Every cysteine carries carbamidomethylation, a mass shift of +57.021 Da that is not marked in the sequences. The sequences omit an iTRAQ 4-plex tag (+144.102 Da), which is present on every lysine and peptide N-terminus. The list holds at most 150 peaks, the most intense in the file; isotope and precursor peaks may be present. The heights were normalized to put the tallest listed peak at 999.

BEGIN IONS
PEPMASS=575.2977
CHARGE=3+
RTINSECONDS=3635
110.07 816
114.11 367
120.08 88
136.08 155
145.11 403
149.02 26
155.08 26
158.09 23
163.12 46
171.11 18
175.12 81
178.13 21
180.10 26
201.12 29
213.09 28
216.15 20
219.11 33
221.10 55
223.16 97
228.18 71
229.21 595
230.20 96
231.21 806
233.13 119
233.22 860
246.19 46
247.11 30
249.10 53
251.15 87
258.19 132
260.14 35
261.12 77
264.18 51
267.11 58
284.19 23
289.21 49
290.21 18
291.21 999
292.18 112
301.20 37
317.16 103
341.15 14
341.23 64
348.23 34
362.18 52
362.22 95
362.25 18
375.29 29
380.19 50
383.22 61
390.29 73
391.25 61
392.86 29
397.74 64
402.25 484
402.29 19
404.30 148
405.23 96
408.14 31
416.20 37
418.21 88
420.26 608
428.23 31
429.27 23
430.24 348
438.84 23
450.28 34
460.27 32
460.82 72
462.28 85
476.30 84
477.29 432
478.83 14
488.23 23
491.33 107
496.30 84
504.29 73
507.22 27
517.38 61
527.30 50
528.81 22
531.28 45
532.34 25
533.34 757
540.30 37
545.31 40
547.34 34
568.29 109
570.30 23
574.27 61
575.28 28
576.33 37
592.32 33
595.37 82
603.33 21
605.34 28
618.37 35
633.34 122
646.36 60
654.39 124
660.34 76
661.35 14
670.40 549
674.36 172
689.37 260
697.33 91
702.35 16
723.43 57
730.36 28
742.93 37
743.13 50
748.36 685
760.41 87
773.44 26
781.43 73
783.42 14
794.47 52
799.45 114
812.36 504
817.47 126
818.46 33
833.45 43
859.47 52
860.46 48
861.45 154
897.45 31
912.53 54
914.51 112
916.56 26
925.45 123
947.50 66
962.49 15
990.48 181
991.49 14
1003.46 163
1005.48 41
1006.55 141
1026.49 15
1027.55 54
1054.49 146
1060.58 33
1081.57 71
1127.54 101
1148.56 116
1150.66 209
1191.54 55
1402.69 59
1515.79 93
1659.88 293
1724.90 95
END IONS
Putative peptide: LM(+15.99)YEDLEHLEK
Confidence: confident, 99%
Modified residues: oxidation on M2
Theoretical neutral mass: 1722.8742 Da
Matched intensity: 47%
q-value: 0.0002
Source protein: Chaperone protein ClpB (clpB, A0AB74EGG2)
Location: 501-511
Measured neutral mass: 1722.871 Da
Order not shown by the fragments: none
Labelled peaks:
imm. H: 110.07
reporter ion: 114.11
imm. Y: 136.08
cleaved tag: 145.11
a1: 230.20
b1: 258.19
y1: 291.21
b2-CH4SO: 341.23
internal LEH: 380.19
y2-H2O: 402.25
b2: 405.23
internal YED: 408.14
y2: 420.26
b3-CH4SO: 504.29
y3: 533.34
a3: 540.30
b3: 568.29
y8-NH3 2+: 570.30
b4-CH4SO: 633.34
y9 2+: 660.34
y4: 670.40
b4: 697.33
b5-CH4SO: 748.36
y5-H2O: 781.43
y5: 799.45
b5: 812.36
b6-CH4SO: 861.45
a6: 897.45
y6: 912.53
b6: 925.45
b7-CH4SO: 990.48
b7-CH4SO isotope: 991.49
a7: 1026.49
y7: 1027.55
b7: 1054.49
b8-CH4SO: 1127.54
b8: 1191.54
y10-CH4SO: 1402.69

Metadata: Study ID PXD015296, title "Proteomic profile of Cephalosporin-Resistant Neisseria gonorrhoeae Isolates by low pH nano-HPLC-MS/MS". The material is from Neisseria gonorrhoeae. Digestion enzyme: trypsin. Tandem mass spectra were obtained on Q Exactive.